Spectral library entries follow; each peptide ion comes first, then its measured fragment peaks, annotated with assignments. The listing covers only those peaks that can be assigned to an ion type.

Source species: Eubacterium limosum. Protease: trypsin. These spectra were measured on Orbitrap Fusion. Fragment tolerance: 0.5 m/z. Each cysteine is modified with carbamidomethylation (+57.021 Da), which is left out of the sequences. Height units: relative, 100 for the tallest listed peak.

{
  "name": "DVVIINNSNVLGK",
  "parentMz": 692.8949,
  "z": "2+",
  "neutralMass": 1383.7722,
  "data": [[204.15, 16, "y2"], [215.05, 15, "b2"], [286.10, 52, "a3"], [314.16, 33, "b3"], [317.21, 52, "y3"], [399.27, 29, "a4 or y4-NH3"], [416.30, 12, "y4"], [427.30, 43, "b4"], [428.27, 9, "b4 M+1"], [522.31, 38, "b5-H2O"], [530.28, 12, "y5"], [536.33, 17, "y10++"], [540.33, 47, "b5"], [541.17, 11, "b5 M+1"], [585.80, 55, "y11++"], [617.33, 21, "y6"], [654.34, 9, "b6"], [684.16, 78, "precursor-H2O++"], [731.48, 29, "y7"], [768.39, 16, "b7"], [828.40, 12, "y8-NH3"], [845.38, 100, "y8"], [846.53, 40, "y8 M+1"], [855.34, 12, "b8"], [958.52, 96, "y9"], [959.50, 59, "y9 M+1"], [1051.48, 13, "b10-NH3"], [1068.53, 63, "b10"], [1069.49, 31, "b10 M+1"], [1071.59, 51, "y10"], [1072.60, 25, "y10 M+1"], [1164.67, 18, "b11-NH3"], [1181.58, 98, "b11"], [1182.59, 38, "b11 M+1"]]
}
Chance of being right: 0.99